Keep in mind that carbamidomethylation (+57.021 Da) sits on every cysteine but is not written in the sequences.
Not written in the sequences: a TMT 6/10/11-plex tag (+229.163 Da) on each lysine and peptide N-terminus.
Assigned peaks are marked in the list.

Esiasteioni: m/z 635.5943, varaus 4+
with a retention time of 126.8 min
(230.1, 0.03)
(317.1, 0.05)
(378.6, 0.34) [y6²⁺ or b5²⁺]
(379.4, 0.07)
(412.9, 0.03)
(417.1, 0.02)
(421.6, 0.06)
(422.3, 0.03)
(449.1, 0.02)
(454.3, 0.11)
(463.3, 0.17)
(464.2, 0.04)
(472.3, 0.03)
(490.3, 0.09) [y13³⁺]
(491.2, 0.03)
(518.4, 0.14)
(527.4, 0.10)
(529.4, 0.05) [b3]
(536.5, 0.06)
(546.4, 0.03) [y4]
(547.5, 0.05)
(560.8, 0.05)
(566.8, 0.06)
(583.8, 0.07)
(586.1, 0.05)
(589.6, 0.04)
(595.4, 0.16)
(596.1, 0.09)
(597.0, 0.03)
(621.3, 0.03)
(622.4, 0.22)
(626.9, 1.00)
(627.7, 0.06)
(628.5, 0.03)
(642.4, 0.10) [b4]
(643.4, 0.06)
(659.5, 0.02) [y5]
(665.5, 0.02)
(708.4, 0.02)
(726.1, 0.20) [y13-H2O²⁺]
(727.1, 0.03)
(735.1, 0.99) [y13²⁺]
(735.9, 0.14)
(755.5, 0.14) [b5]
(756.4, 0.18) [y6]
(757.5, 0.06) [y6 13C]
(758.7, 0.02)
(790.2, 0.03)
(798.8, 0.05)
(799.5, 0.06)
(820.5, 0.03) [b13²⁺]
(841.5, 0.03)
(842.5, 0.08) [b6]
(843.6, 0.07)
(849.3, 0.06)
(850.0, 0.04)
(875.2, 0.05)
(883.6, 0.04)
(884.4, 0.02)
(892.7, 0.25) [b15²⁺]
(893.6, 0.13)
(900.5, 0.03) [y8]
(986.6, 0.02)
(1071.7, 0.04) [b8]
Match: ADLLLSTQPGREEGSPLELER - confident
Elemental formula: C106[13C]4H184N29[15N]O38; Monoisotopic mass: 2538.3492 Da; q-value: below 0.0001; Taxon: Homo sapiens

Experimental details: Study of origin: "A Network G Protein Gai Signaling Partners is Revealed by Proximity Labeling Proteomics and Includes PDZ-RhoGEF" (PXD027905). The sample under study is from Homo sapiens. Proteolysis: trypsin. The instrument in this experiment was Orbitrap Fusion; ions were fragmented by CID. Fragment tolerance: 0.5 m/z.